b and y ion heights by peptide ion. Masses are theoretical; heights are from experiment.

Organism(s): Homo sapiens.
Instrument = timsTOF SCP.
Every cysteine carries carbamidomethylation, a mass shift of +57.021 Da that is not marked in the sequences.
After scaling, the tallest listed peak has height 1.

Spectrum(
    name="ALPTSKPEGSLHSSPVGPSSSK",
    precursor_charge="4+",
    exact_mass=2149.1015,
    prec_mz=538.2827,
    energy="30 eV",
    peak_list=[(321.177, 0.73, "y3"), (505.262, 0.38, "y5"), (535.267, 0.99, "y11 2+"), (562.283, 0.72, "y6"), (591.809, 0.48, "y12 2+"), (609.828, 0.69, "b12 2+"), (661.352, 0.51, "y7"), (663.836, 0.63, "y14 2+"), (728.357, 0.61, "y15 2+"), (758.404, 0.31, "y8"), (776.884, 1.00, "y16 2+"), (840.931, 0.50, "y17 2+"), (845.436, 0.45, "y9"), (932.468, 0.39, "y10")]
)

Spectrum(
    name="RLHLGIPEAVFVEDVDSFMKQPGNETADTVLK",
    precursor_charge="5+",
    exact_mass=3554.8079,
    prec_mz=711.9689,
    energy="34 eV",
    peak_list=[(260.197, 0.61, "y2"), (345.724, 0.61, "b6 2+"), (460.313, 0.23, "y4"), (494.290, 0.66, "b9 2+"), (543.825, 0.49, "b10 2+"), (577.357, 0.34, "b5"), (617.359, 1.00, "b11 2+"), (646.377, 0.44, "y6"), (690.441, 0.45, "b6"), (700.873, 0.62, "y13 2+"), (731.414, 0.67, "b13 2+"), (747.425, 0.53, "y7"), (766.393, 0.22, "y14 2+"), (788.928, 0.56, "b14 2+"), (839.927, 0.49, "y15 2+"), (895.975, 0.56, "b16 2+"), (987.573, 0.22, "b9"), (990.491, 0.39, "y18 2+"), (1086.642, 0.14, "b10"), (1144.584, 0.39, "y11")]
)

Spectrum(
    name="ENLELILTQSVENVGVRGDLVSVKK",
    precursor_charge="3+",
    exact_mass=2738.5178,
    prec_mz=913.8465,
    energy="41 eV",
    peak_list=[(357.177, 0.92, "b3"), (486.219, 0.60, "b4"), (599.304, 0.25, "b5"), (628.888, 0.80, "y12 2+"), (712.388, 0.62, "b6"), (825.472, 0.56, "b7"), (843.481, 0.75, "y16 2+"), (907.510, 0.65, "y17 2+"), (926.519, 0.38, "b8"), (958.034, 0.98, "y18 2+"), (1014.576, 1.00, "y19 2+"), (1071.118, 0.56, "y20 2+")]
)

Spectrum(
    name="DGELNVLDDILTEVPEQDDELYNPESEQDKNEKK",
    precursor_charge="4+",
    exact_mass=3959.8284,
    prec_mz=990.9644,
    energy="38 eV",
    peak_list=[(302.098, 0.96, "b3"), (415.182, 0.66, "b4"), (628.294, 0.68, "b6"), (856.405, 0.99, "b8"), (925.942, 0.49, "y15 2+"), (971.432, 0.16, "b9"), (1218.046, 1.00, "y20 2+"), (1332.101, 0.07, "y22 2+")]
)

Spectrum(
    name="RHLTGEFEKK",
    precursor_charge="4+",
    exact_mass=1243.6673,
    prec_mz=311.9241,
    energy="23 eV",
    peak_list=[(294.167, 0.94, "b2"), (347.685, 1.00, "b6 2+"), (404.250, 0.65, "y3"), (551.319, 0.60, "y4"), (565.320, 0.34, "b5"), (694.363, 0.12, "b6"), (737.383, 0.23, "y6")]
)

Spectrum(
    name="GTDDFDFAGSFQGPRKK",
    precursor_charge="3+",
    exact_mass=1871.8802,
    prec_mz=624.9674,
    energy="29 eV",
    peak_list=[(528.362, 0.30, "y4"), (536.199, 0.35, "b5"), (538.304, 0.93, "y10 2+"), (585.383, 0.24, "y5"), (611.838, 0.12, "y11 2+"), (651.226, 0.19, "b6"), (669.352, 1.00, "y12 2+"), (713.442, 0.14, "y6"), (742.886, 0.59, "y13 2+"), (798.294, 0.44, "b7"), (800.399, 0.48, "y14 2+"), (857.913, 0.87, "y15 2+"), (860.510, 0.31, "y7"), (869.331, 0.38, "b8"), (1004.564, 0.40, "y9"), (1075.601, 0.22, "y10")]
)

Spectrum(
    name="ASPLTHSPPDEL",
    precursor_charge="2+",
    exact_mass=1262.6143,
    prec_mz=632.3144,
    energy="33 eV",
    peak_list=[(473.224, 0.58, "y4"), (570.277, 0.49, "y5"), (607.320, 1.00, "b6"), (657.309, 0.40, "y6"), (694.352, 0.74, "b7"), (791.405, 0.46, "b8"), (794.368, 0.22, "y7"), (895.416, 0.43, "y8"), (1003.484, 0.13, "b10"), (1008.500, 0.32, "y9"), (1105.552, 0.53, "y10"), (1132.527, 0.21, "b11")]
)

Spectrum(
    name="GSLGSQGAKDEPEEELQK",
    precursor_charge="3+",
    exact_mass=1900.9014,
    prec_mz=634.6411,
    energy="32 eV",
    peak_list=[(258.145, 0.08, "b3"), (315.166, 0.04, "b4"), (388.255, 0.17, "y3"), (402.198, 0.15, "b5"), (436.722, 0.38, "y7 2+"), (451.222, 0.31, "b10 2+"), (501.243, 0.17, "y8 2+"), (515.744, 0.24, "b11 2+"), (517.298, 0.14, "y4"), (530.257, 0.28, "b6"), (564.270, 0.07, "b12 2+"), (587.278, 0.08, "b7"), (622.804, 0.18, "y10 2+"), (646.341, 0.24, "y5"), (658.315, 0.24, "b8"), (658.322, 0.28, "y11 2+"), (686.833, 0.41, "y12 2+"), (693.313, 0.15, "b14 2+"), (750.862, 0.18, "y13 2+"), (775.383, 0.19, "y6"), (794.378, 0.29, "y14 2+"), (814.376, 0.56, "b16 2+"), (822.889, 1.00, "y15 2+"), (872.436, 0.25, "y7"), (879.431, 0.21, "y16 2+"), (901.437, 0.10, "b10"), (1001.479, 0.04, "y8"), (1030.480, 0.13, "b11"), (1116.505, 0.25, "y9"), (1244.600, 0.13, "y10"), (1372.659, 0.07, "y12")]
)

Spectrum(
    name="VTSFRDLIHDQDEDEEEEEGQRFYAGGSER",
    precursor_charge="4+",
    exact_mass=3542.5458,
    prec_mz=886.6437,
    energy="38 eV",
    peak_list=[(535.293, 0.57, "b9 2+"), (614.297, 0.43, "y11 2+"), (656.836, 0.92, "b11 2+"), (706.352, 0.51, "b6"), (778.871, 0.92, "b13 2+"), (886.405, 1.00, "y8"), (900.905, 0.73, "b15 2+"), (932.520, 0.30, "b8"), (1237.994, 0.88, "y21 2+")]
)

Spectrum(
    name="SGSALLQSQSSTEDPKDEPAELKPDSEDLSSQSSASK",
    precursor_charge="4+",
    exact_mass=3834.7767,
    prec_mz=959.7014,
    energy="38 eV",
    peak_list=[(232.093, 0.54, "b3"), (303.130, 0.55, "b4"), (416.214, 0.54, "b5"), (529.298, 0.34, "b6"), (607.305, 0.31, "y6"), (657.357, 0.51, "b7"), (744.389, 0.51, "b8"), (839.910, 1.00, "y16 2+"), (930.927, 0.42, "b18 2+"), (959.479, 0.27, "b10"), (1052.998, 0.47, "y20 2+"), (1391.629, 0.24, "b14")]
)

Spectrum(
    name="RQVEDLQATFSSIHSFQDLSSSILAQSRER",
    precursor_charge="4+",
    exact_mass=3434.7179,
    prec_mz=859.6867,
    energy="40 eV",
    peak_list=[(338.180, 0.69, "y5 2+"), (371.198, 0.72, "b6 2+"), (384.235, 0.68, "b3"), (430.241, 0.51, "y7 2+"), (435.227, 1.00, "b7 2+"), (470.746, 0.95, "b8 2+"), (513.278, 0.42, "b4"), (521.270, 0.47, "b9 2+"), (594.804, 0.59, "b10 2+"), (628.305, 0.41, "b5"), (638.320, 0.66, "b11 2+"), (673.873, 0.71, "y12 2+"), (681.836, 0.53, "b12 2+"), (741.389, 0.29, "b6"), (746.390, 0.32, "y6"), (795.416, 0.69, "y14 2+"), (806.908, 0.49, "b14 2+"), (850.424, 0.92, "b15 2+"), (868.950, 0.19, "y15 2+"), (869.448, 0.52, "b7"), (912.466, 0.64, "y16 2+"), (923.958, 0.67, "b16 2+"), (940.485, 0.53, "b8"), (980.995, 0.51, "y17 2+"), (1041.532, 0.50, "b9"), (1081.053, 0.79, "y19 2+"), (1124.569, 0.57, "y20 2+"), (1188.601, 0.51, "b10"), (1198.104, 0.56, "y21 2+"), (1248.628, 0.34, "y22 2+"), (1275.633, 0.36, "b11"), (1475.749, 0.53, "b13")]
)

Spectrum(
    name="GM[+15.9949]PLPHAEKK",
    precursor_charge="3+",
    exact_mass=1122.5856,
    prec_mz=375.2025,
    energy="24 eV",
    peak_list=[(275.208, 0.71, "y2"), (355.203, 0.92, "y6 2+"), (460.272, 1.00, "y8 2+"), (475.287, 0.49, "y4"), (612.346, 0.57, "y5"), (709.399, 0.60, "y6"), (822.483, 0.29, "y7")]
)

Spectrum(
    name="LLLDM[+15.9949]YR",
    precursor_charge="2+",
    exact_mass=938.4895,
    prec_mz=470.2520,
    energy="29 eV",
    peak_list=[(338.182, 0.34, "y2"), (485.218, 1.00, "y3"), (600.245, 0.82, "y4"), (713.329, 0.97, "y5"), (826.413, 0.25, "y6")]
)

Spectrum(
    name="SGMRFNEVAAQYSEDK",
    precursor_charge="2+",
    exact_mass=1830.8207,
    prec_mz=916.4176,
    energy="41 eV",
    peak_list=[(391.182, 0.78, "y3"), (478.214, 0.76, "y4"), (641.278, 1.00, "y5"), (822.356, 0.42, "b7"), (840.373, 0.58, "y7"), (911.411, 0.21, "y8"), (992.462, 0.62, "b9"), (1191.557, 0.73, "b11"), (1354.621, 0.49, "b12"), (1441.653, 0.20, "b13")]
)